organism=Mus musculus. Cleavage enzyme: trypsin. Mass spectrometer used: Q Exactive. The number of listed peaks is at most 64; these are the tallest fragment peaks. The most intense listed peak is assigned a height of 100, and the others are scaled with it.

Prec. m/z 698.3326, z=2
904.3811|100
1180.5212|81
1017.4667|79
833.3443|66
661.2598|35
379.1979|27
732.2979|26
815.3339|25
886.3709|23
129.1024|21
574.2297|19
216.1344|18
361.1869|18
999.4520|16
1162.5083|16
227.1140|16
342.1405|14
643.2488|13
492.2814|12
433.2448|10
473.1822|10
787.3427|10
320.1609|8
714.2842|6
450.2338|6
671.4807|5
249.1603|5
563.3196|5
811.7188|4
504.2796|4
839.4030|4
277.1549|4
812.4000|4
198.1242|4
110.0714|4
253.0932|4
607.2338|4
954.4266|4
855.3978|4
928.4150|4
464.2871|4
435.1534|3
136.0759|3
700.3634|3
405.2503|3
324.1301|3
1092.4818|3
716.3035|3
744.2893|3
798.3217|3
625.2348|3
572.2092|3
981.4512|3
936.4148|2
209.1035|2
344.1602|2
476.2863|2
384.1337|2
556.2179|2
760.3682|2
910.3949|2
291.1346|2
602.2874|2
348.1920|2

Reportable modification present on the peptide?
No.

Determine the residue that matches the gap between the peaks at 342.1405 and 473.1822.
Peak-to-peak difference 131.0417; matches methionine (M), residue mass 131.0405.

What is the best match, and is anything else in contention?
SKYLATASTMDHA [99%]

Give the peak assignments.
y2 227.11 | y3 342.14 | y4 473.18 | y5 574.23 | y6 661.26 | y7 732.30 | y8 833.34 | y9 904.38 | y10 1017.47 | y11 1180.52 | b2 216.13 | b3 379.20 | b4 492.28 | b5 563.32 | y2-H2O 209.10 | y3-H2O 324.13 | y5-H2O 556.22 | y6-H2O 643.25 | y7-H2O 714.28 | y8-H2O 815.33 | y9-H2O 886.37 | y10-H2O 999.45 | b2-H2O 198.12 | b3-H2O 361.19 | a4 464.29 | YL-CO internal 249.16 | DH internal 253.09 | YL internal 277.15 | YLA internal 348.19 | MDH internal 384.13 | KYL internal 405.25 | STMD internal 435.15 | KYLA internal 476.29 | Imm-H 110.07 | Imm-Y 136.08